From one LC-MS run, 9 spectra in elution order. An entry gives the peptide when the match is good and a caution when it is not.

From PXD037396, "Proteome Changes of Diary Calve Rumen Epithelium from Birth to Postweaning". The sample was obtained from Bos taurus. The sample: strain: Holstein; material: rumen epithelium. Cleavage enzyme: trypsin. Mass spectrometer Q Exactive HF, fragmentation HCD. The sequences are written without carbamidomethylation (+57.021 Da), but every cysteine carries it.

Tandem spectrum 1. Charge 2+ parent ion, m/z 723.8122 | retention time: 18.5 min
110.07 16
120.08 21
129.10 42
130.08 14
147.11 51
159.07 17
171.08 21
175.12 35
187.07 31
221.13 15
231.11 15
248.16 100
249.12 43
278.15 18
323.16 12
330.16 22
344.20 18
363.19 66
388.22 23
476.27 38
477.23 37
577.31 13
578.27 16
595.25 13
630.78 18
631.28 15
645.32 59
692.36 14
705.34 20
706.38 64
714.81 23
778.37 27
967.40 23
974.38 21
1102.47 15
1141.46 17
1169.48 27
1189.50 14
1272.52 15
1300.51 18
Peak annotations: y(1)-H2O at 129.10, y(1)-NH3 at 130.08, y(1) at 147.11, a(2) at 159.07, b(2) at 187.07, y(2) at 278.15, y(5) at 595.25, y(11)++ at 630.78, parent-H2O++ at 714.81, b(9) at 967.40, y(8) at 974.38, y(9) at 1102.47, b(11) at 1169.48, a(12) at 1272.52, b(12) at 1300.51
Match: GEASKEDIDMAMK with a sodium ion in place of a proton (+21.982 Da); the site is not settled
Estimated confidence: 0.90
Taxon: Bos taurus

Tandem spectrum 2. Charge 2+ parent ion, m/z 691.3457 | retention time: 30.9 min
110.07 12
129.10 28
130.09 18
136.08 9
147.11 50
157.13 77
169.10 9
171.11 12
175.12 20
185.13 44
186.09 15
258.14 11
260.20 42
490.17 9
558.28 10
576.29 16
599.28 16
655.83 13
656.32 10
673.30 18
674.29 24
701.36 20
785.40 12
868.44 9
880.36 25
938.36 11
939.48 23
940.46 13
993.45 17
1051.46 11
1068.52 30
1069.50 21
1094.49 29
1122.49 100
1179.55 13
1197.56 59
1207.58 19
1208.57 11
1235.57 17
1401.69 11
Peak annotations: y(1)-H2O at 129.10, y(1)-NH3 at 130.09, y(1) at 147.11, a(2) at 157.13, b(2) at 185.13, int(AN) at 186.09, y(2) at 260.20, y(10)++ at 599.28, y(11)++ at 655.83, y(7) at 868.44, b(8) at 880.36, y(8) at 939.48, b(9) at 993.45, y(9) at 1068.52, a(10) at 1094.49, b(10) at 1122.49, y(10)-H2O at 1179.55, y(10) at 1197.56, a(11) at 1207.58, b(11) at 1235.57
Match: ALEEANTELELK with a sodium ion in place of a proton (+21.982 Da); the site is not settled
Estimated confidence: 0.90

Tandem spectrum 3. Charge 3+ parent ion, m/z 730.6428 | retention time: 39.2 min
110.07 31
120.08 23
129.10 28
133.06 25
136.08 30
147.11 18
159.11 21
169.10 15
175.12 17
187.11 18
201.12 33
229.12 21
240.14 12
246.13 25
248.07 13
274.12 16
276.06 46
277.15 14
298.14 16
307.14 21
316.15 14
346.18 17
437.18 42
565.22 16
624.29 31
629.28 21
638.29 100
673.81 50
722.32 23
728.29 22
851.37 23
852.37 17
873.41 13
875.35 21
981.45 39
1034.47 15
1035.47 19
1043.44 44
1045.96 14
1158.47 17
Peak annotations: Imm-F at 120.08, y(1)-H2O at 129.10, Imm-Y at 136.08, y(1) at 147.11, a(2) at 248.07, b(2) at 276.06, y(2) at 307.14, y(4) at 565.22, b(12)-H2O++ at 722.32, y(5) at 728.29, y(6) at 875.35, y(8) at 1043.44, y(9) at 1158.47
Match: DCLTSYYKDPAFYEECK selected as M+1
Estimated confidence: 0.99
Mods: only the fixed ones
Taxon: Bos taurus
Stretches of unproven order: D1-C2, L3-K8, P10-A11

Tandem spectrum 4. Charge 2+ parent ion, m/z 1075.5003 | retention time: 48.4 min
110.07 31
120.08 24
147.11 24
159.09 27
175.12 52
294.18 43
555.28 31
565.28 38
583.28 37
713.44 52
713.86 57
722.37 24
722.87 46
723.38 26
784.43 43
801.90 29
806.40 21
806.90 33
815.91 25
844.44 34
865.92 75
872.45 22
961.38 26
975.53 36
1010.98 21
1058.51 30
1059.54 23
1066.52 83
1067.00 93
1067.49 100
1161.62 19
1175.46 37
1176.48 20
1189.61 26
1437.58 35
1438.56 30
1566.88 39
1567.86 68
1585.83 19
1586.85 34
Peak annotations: Imm-H at 110.07, Imm-F at 120.08, y(1) at 175.12, y(7) at 713.44, b(8) at 961.38, y(9) at 975.53, y(18)++ at 1010.98, parent-H2O++ at 1066.52, parent-NH3++ at 1067.00, b(10) at 1175.46, y(11) at 1189.61, b(12) at 1437.58
Match: EHINLGCDVDFDIAGPSIR plus a sodium ion in place of a proton (+21.982 Da), site not determined
Estimated confidence: 0.40

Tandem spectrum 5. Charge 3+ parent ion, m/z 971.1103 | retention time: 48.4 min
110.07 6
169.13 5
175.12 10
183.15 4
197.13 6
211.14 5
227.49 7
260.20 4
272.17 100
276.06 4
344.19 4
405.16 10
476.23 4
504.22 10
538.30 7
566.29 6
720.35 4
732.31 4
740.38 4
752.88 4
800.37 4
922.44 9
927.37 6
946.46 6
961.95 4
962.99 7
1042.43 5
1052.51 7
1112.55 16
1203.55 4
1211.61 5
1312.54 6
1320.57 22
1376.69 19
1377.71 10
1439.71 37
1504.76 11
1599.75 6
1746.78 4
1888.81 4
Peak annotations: Imm-H at 110.07, y(1) at 175.12, y(2) at 272.17, b(2) at 276.06, b(16)++ at 927.37, b(18)++ at 1042.43, b(24)++ at 1320.57
Match: CDLSYLHTSHCLASGEVMISALGDPR with a sodium ion in place of a proton (+21.982 Da); the site is not settled
Estimated confidence: 0.40

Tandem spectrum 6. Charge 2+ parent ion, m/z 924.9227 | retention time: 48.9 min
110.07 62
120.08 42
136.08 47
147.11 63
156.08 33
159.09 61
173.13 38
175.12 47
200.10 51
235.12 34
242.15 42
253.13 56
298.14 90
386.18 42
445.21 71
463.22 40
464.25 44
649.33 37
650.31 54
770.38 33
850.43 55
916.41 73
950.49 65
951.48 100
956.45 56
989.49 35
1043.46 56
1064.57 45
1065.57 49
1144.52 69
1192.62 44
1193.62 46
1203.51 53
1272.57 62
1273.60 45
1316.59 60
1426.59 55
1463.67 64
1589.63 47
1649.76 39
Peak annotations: Imm-F at 120.08, Imm-Y at 136.08, y(1) at 147.11, Imm-W at 159.09, b(2) at 200.10, b(3) at 386.18, parent-NH3++ at 916.41, y(9) at 1203.51, y(10) at 1316.59, b(11) at 1426.59, y(11) at 1463.67, b(12) at 1589.63, y(12) at 1649.76
Match: QAWFIENEEQEYIK with a sodium ion in place of a proton (+21.982 Da) (unlocalised)
Estimated confidence: 0.85

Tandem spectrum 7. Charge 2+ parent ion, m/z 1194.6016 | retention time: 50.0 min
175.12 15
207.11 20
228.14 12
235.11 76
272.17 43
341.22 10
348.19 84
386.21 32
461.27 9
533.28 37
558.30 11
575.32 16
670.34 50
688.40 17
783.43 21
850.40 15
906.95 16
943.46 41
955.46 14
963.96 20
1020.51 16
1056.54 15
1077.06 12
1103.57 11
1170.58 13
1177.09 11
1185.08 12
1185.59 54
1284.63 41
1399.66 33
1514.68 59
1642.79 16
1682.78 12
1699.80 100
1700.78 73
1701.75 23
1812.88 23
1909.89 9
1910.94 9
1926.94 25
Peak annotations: y(1) at 175.12, a(2) at 207.11, int(LN) at 228.14, b(2) at 235.11, y(2) at 272.17, int(LLN) at 341.22, b(3) at 348.19, y(3) at 386.21, b(4) at 461.27, y(4) at 533.28, b(5)-NH3 at 558.30, b(5) at 575.32, y(5) at 670.34, b(6) at 688.40, y(6) at 783.43, y(14)++ at 850.40, y(15)++ at 906.95, y(7) at 943.46, y(16)-NH3++ at 955.46, y(16)++ at 963.96, y(17)++ at 1020.51, y(8) at 1056.54, y(18)++ at 1077.06, b(10) at 1103.57, y(9) at 1170.58, parent-H2O++ at 1185.08, parent-NH3++ at 1185.59, y(10) at 1284.63, y(11) at 1399.66, y(12) at 1514.68, y(13) at 1642.79, y(14)-NH3 at 1682.78, y(14) at 1699.80, y(15) at 1812.88, y(16)-NH3 at 1909.89, y(16) at 1926.94
Match: SFLLNLGKDDNNLCLHFNPR selected as M+1
Estimated confidence: 0.99
Mods: only the fixed ones
Stretches of unproven order: S1-F2

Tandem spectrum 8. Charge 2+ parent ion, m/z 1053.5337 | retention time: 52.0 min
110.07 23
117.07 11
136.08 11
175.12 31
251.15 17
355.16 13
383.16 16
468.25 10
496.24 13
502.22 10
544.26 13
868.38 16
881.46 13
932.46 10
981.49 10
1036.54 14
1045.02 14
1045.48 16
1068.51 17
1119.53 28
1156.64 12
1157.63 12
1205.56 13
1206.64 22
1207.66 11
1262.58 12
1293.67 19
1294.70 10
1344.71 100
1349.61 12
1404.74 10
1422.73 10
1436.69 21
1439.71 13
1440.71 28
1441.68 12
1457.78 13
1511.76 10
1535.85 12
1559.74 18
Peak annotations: Imm-H at 110.07, y(1) at 175.12, y(16)++ at 881.46, parent-NH3++ at 1045.02, y(10) at 1206.64, y(11) at 1293.67, y(12)-NH3 at 1404.74
Match: PSCGGLLQSPIDLHDDILR
Estimated confidence: 0.60

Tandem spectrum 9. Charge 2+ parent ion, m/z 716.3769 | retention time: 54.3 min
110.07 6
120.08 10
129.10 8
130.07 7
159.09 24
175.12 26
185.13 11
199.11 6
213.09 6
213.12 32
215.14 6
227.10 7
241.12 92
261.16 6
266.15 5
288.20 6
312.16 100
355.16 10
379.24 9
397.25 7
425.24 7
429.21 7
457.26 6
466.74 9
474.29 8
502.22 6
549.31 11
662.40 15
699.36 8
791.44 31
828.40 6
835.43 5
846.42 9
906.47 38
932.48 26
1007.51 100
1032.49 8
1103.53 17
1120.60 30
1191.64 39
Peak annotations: Imm-F at 120.08, y(1) at 175.12, int(AL) at 185.13, a(2) at 213.12, int(LT) at 215.14, b(2) at 241.12, int(FL) at 261.16, y(2) at 288.20, b(3) at 312.16, a(4) at 397.25, b(4) at 425.24, y(4) at 549.31, y(5) at 662.40, y(6) at 791.44, y(7) at 906.47, y(8) at 1007.51, y(9) at 1120.60, y(10) at 1191.64
Match: [+26.0157]-VDALTDEINFLR
Estimated confidence: 0.85
Mods: an acetaldehyde adduct on the N-terminus
Stretches of unproven order: V1-D2, N9-F10